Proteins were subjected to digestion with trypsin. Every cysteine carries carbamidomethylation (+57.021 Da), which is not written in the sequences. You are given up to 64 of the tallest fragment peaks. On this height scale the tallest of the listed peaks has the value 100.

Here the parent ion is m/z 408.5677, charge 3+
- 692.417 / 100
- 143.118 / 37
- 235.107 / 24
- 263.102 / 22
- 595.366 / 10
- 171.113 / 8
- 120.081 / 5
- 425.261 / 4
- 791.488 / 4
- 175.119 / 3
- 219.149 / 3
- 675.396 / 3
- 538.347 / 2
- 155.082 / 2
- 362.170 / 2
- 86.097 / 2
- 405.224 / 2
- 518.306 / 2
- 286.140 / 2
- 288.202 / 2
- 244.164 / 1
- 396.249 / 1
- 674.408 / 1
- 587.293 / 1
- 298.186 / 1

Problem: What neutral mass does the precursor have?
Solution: By the relation M = (m/z − 1.00728) × 3, M is 1222.681 Da.

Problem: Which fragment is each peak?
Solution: {"imm L/I": 86.097, "imm F": 120.081, "a2": 143.118, "int PG": 155.082, "b2": 171.113, "y1": 175.119, "int DF-CO": 235.107, "int DF": 263.102, "b3": 286.140, "y2": 288.202, "y5++": 298.186, "int VDF": 362.170, "y7++": 396.249, "int PGLH": 405.224, "y3": 425.261, "int PGLHL": 518.306, "y4": 538.347, "y5": 595.366, "y6-NH3": 675.396, "y6": 692.417, "y7": 791.488}

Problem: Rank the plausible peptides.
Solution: AVDFVPGLHLR
Posterior probability: 99%

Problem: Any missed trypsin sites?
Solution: The peptide contains none.

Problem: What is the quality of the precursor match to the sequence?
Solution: Referenced to the computed m/z of 408.5680, the error is -0.8 ppm.